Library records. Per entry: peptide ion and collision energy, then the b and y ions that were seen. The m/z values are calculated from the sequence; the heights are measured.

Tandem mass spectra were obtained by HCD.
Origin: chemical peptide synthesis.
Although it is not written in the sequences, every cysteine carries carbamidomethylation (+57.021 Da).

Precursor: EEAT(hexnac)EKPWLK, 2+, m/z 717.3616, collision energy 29
147.11: 38.0 (y1)
259.09: 17.0 (b2)
260.20: 13.0 (y2)
543.33: 100.0 (y4)
671.42: 14.0 (y5)
800.47: 14.0 (y6)
1175.63: 14.0 (y8)

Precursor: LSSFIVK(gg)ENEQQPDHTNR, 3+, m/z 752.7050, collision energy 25
175.12: 4.0 (y1)
201.12: 16.0 (b2)
289.16: 5.0 (y2)
370.18: 9.0 (y6++)
390.21: 7.0 (y3)
435.22: 19.0 (b4)
527.27: 8.0 (y4)
548.31: 12.0 (b5)
619.78: 8.0 (y10++)
647.38: 5.0 (b6)
684.30: 21.0 (y11++)
739.35: 47.0 (y6)
759.38: 4.0 (b12++)
805.37: 68.0 (y12++)
854.90: 100.0 (y13++)
867.41: 6.0 (y7)
911.45: 56.0 (y14++)
984.98: 21.0 (y15++)
1028.50: 43.0 (y16++)
1072.01: 22.0 (y17++)
1238.55: 5.0 (y10)

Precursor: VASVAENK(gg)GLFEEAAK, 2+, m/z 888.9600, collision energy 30
147.11: 19.0 (y1)
171.11: 36.0 (b2)
218.15: 17.0 (y2)
258.14: 54.0 (b3)
289.19: 23.0 (y3)
418.23: 22.0 (y4)
547.27: 24.0 (y5)
610.82: 9.0 (y10++)
694.34: 35.0 (y6)
710.86: 33.0 (y12++)
760.39: 12.0 (y13++)
803.91: 36.0 (y14++)
807.42: 11.0 (y7)
839.43: 10.0 (y15++)
864.45: 100.0 (y8)
913.47: 15.0 (b8)
1106.58: 28.0 (y9)
1220.63: 43.0 (y10)
1349.67: 46.0 (y11)
1420.71: 51.0 (y12)

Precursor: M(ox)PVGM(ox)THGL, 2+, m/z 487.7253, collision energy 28
132.10: 5.0 (y1)
189.12: 10.0 (y2)
245.10: 30.0 (b2)
326.18: 15.0 (y3)
344.16: 36.0 (b3)
365.68: 5.0 (y7++)
393.67: 15.0 (b7++)
414.21: 50.0 (y8++)
422.18: 14.0 (b8++)
427.23: 28.0 (y4)
548.22: 1.0 (b5)
574.27: 9.0 (y5)
631.29: 100.0 (y6)
649.27: 3.0 (b6)
730.36: 46.0 (y7)
786.33: 3.0 (b7)
827.41: 41.0 (y8)

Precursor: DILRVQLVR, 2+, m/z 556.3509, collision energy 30
175.12: 37.0 (y1)
229.12: 12.0 (b2)
385.75: 2.0 (y6++)
387.27: 2.0 (y3)
419.76: 2.0 (b7++)
442.30: 7.0 (y7++)
498.30: 5.0 (b4)
498.84: 100.0 (y8++)
515.33: 5.0 (y4)
597.37: 3.0 (b5)
614.40: 15.0 (y5)
725.43: 7.0 (b6)
838.51: 15.0 (b7)
937.58: 24.0 (b8)